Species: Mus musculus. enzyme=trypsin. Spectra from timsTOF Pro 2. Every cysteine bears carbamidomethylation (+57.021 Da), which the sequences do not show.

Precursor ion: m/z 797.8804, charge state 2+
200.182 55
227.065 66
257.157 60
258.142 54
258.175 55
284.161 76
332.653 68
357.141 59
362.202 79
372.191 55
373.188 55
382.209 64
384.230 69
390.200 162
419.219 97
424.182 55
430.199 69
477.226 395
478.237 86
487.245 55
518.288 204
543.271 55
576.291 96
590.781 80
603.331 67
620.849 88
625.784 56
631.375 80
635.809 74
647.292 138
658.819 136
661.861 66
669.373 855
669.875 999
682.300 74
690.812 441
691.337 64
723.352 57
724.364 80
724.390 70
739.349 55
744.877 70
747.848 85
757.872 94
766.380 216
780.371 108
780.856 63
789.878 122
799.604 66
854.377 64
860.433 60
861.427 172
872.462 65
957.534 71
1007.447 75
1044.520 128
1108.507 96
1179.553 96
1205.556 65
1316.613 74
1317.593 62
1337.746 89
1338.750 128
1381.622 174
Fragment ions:
* 284.161 = b3-H2O
* 372.191 = y3-H2O
* 390.200 = y3
* 477.226 = y4
* 487.245 = b5
* 576.291 = y5
* 647.292 = y11^2+
* 682.300 = y12-NH3^2+
* 690.812 = y12^2+
* 723.352 = y6
* 854.377 = b8-H2O
* 860.433 = y7
* 1007.447 = y8
* 1108.507 = y9
* 1179.553 = y10
* 1205.556 = b11
* 1316.613 = b12-H2O
* 1317.593 = b12-NH3
Possible identities:
1) TLSNATM[Oxidation]HFVSENK	99%
Modifications: oxidation on M7
Elemental formula: C67H107N19O24S
Error: +0.3 ppm
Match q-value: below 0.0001
Protein match: CYFIP-related Rac1 interactor A (Cyria, Q8BHZ0)
Protein positions: 199-212
Species: Mus musculus
Residues the ladder does not order: T1-L2, E12-K14